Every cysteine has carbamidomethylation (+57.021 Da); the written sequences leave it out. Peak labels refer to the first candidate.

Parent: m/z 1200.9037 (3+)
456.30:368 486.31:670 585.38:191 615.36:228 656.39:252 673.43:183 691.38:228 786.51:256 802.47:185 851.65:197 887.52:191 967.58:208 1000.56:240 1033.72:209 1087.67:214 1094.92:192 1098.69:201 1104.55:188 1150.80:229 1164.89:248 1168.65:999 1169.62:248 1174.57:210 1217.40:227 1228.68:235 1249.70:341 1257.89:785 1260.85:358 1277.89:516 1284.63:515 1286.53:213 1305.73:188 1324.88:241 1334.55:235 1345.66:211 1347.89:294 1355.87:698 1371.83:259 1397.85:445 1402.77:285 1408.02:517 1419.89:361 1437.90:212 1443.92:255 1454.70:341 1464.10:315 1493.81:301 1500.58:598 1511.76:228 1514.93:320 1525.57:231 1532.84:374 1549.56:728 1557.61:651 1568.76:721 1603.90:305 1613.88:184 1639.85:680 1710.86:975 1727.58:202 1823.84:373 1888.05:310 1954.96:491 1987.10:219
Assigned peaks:
1710.86  y16
1257.89  y23^2
1568.76  y14
1355.87  y25^2
1639.85  y15
1284.63  y11
1954.96  y18
1397.85  y12
1823.84  y17
456.30  y4
1169.62  y10
1511.76  y13
1087.67  b11
967.58  y8
1098.69  y9
585.38  y10^2
Likeliest peptide: SSGAMVQTEPVPTDFVMIAAGNLDAMENMHPALR
Reliability: high, 90%
Chemical formula: C153H246N42O50S4; Calculated mass: 3599.6881 Da; Error: +0.3 ppm; Bonds covered: 14 of 33; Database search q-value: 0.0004; Precursor neutral mass: 3599.689 Da; Stretches of unproven order: S1-E9, P10-V11, P12-V16, E27-H30, P31-R34

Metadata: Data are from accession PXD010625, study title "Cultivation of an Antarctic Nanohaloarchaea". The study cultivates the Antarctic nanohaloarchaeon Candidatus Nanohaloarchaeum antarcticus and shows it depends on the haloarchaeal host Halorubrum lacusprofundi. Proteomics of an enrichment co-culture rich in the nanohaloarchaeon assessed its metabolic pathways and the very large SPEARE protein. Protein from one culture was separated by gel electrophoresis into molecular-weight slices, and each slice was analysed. Recorded for this sample: run type: fraction series; organism: Candidatus Nanohaloarchaeum antarcticus with Halorubrum lacusprofundi (enrichment co-culture); material: cells (whole cell protein extract); extract: SDS-PAGE gel slice, in-gel trypsin digest; fraction: gel slice below 52 kDa. Digestion: trypsin. Instrument = Orbitrap Fusion Lumos. MS2 resolution: low (0.5 m/z tolerance).